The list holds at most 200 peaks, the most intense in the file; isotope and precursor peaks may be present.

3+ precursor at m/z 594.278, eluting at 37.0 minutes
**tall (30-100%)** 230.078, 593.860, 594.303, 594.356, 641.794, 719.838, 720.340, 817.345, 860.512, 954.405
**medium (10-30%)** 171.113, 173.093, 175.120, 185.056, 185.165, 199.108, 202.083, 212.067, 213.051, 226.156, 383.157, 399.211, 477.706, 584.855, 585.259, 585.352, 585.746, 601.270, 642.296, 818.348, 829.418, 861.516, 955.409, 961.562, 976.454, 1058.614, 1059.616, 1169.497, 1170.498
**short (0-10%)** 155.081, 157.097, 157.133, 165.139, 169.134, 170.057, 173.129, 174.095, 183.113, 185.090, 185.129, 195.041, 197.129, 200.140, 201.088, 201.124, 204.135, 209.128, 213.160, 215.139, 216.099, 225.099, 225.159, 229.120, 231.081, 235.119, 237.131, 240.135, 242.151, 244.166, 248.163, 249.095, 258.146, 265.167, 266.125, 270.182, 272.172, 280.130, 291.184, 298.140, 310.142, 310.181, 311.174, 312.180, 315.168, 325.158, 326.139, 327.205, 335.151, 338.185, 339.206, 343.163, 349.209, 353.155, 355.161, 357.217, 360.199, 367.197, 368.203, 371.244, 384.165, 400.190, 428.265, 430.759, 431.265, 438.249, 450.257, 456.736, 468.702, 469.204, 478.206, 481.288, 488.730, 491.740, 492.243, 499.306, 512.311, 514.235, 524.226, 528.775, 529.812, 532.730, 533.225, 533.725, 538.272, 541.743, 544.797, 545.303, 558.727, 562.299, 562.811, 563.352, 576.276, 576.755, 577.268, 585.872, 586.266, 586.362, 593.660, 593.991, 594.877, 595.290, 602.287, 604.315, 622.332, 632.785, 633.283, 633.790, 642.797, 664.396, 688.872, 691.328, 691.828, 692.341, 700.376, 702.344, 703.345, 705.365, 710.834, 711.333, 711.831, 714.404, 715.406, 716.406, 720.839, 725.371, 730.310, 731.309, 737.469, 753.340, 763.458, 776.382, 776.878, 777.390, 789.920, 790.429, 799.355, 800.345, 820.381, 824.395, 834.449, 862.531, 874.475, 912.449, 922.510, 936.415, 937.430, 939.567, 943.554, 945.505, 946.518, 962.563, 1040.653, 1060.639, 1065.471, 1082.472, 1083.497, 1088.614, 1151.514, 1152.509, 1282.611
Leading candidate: DNIGVISQHSESDSHR, confident, 99%
Formula: C71H113N25O29; Bonds covered: 14 of 15; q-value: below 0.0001; Neutral mass: 1779.812 Da; Residues whose order the peaks leave open: D1-N2
Ions assigned:
  175.120 y1+
  312.180 y2+
  399.211 y3+
  514.235 y4+
  601.270 y5+
  730.310 y6+
  817.345 y7+
  954.405 y8+
  477.706 y8++
  1082.472 y9+
  1169.497 y10+
  641.794 y11++
  691.328 y12++
  719.838 y13++
  776.382 y14++
  230.078 b2+
  343.163 b3+
  468.702 y8-H2O++
  532.730 y9-H2O++
  533.225 y9-NH3++
  632.785 y11-H2O++
  710.834 y13-H2O++
  711.333 y13-NH3++
  824.395 y15-H2O++
  212.067 b2-H2O+
  213.051 b2-NH3+
  326.139 b3-NH3+
  383.157 b4-NH3+
  202.083 a2+
  315.168 a3+
  157.097 int. GV
  171.113 int. IG
  173.129 int. IS-CO
  183.113 int. IS-H2O
  185.165 int. VI-CO
  201.124 int. IS
  213.160 int. VI
  216.099 int. SQ
  225.099 int. HS
  266.125 int. QH
  270.182 int. IGV
  353.155 int. SQH
  357.217 int. GVIS
  231.081 b2+ isotope
  469.204 y8-H2O++ isotope
  478.206 y8++ isotope
  533.725 y9-NH3++ isotope
  633.283 y11-H2O++ isotope
  633.790 y11-H2O++ 2nd isotope
  642.296 y11++ isotope
  642.797 y11++ 2nd isotope
  691.828 y12++ isotope
  711.831 y13-NH3++ isotope
  720.340 y13++ isotope
  720.839 y13++ 2nd isotope
  731.309 y6+ isotope
  776.878 y14++ isotope
  818.348 y7+ isotope
  955.409 y8+ isotope
  1170.498 y10+ isotope
Likely co-fragmented peptide: KPTPVTITTTK (2+), giving b2+ 226.156, y2+ 248.163, b3+ 327.205, y3+ 349.209, y4+ 450.257, y7+ 763.458, y8+ 860.512, y9+ 961.562, y10+ 1058.614

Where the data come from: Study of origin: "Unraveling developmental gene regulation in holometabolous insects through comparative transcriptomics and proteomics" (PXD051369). This one is from Bombyx mori. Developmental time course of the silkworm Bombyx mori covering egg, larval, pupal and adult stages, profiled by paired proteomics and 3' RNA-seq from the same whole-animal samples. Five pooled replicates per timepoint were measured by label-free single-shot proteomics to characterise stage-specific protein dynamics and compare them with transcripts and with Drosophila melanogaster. The sample: material: whole animal; time: pupa, day 3 post-pupation; stage: pupa. The peptides result from digestion with trypsin. Setup: Orbitrap Exploris 480, HCD.